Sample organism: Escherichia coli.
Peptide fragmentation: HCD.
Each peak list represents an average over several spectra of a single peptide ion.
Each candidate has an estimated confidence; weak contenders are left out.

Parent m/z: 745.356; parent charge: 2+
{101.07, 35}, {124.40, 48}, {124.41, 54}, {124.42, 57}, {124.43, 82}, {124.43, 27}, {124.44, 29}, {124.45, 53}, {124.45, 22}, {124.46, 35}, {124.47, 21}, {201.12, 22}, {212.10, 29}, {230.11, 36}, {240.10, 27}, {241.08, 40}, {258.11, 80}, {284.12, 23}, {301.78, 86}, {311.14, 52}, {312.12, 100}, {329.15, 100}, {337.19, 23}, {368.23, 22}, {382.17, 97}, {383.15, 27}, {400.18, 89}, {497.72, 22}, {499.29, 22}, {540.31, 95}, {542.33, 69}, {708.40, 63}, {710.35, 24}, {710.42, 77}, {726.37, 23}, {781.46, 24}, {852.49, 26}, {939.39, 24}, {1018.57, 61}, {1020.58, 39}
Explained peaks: 101.07 (a1) | 230.11 (a2) | 240.10 (b2-H2O) | 241.08 (b2-NH3) | 258.11 (b2) | 311.14 (b3-H2O) | 312.12 (b3-NH3) | 329.15 (b3) | 382.17 (b4-H2O) | 383.15 (b4-NH3) | 400.18 (b4) | 542.33 (y6) | 710.35 (b8)
Candidates, best first:
  QEAAPAAAS[Phospho]APAAGVK - 90%
PTMs: phosphorylation on S9 | Formula: C60H101N18O24P | Theoretical neutral mass: 1488.6974 Da | Intensity explained: 41% | Bonds covered: 5 of 15